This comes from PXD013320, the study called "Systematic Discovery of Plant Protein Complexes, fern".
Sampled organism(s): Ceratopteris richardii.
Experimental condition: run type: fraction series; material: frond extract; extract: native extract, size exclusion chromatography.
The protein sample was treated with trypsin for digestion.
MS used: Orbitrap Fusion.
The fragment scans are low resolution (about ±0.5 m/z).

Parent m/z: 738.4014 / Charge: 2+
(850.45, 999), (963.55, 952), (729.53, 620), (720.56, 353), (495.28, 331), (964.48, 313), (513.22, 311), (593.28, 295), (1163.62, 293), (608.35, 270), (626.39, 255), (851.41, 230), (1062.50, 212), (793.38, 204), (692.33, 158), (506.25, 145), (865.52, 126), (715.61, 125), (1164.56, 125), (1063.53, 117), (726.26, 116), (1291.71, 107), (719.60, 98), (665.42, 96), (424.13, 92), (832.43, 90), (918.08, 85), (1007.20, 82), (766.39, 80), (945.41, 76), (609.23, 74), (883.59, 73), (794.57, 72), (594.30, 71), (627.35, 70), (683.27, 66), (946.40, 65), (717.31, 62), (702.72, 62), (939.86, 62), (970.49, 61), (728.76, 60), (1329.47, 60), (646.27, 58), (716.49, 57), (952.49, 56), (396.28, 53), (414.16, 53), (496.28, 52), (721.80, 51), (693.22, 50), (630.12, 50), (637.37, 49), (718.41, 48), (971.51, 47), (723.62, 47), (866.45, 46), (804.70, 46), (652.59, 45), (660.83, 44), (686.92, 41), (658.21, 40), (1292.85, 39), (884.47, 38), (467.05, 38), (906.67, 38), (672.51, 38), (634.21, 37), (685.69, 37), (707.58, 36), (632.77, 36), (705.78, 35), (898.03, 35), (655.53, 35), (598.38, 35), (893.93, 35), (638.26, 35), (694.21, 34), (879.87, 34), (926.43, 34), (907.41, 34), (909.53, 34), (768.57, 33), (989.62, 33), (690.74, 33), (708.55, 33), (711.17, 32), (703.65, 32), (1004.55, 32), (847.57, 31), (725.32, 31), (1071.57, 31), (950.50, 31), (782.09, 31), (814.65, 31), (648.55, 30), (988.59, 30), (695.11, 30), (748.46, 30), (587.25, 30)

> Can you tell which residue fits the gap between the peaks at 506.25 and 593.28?
A difference of 87.03 is observed; it matches serine (S), residue mass 87.03.

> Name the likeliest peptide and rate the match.
ALGATVIGTVSTEEK
P(correct): 0.99

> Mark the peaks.
b5-H2O+	396.28
b5+	414.16
b6-H2O+	495.28
y4+	506.25
b6+	513.22
y5+	593.28
y5+ 13C	594.30
b7-H2O+	608.35
b7-H2O+ 13C	609.23
b7+	626.39
b7+ 13C	627.35
b8-H2O+	665.42
y6+	692.33
y6+ 13C	693.22
parent-H2O++	729.53
b9-H2O+	766.39
y7+	793.38
y7+ 13C	794.57
y8-H2O+	832.43
y8+	850.45
y8+ 13C	851.41
b10-H2O+	865.52
b10-H2O+ 13C	866.45
b10+	883.59
b10+ 13C	884.47
b11-H2O+	952.49
y9+	963.55
y9+ 13C	964.48
b11+	970.49
b11+ 13C	971.51
y10+	1062.50
y10+ 13C	1063.53
b12+	1071.57
y11+	1163.62
y11+ 13C	1164.56
y13+	1291.71
y13+ 13C	1292.85

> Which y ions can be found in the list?
y4, y5, y6, y7, y8, y9, y10, y11 and y13.

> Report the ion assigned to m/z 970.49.
Ion: b11+. m/z: 970.49. Corresponds to the first 11 residues (ALGATVIGTVS), charge 1+.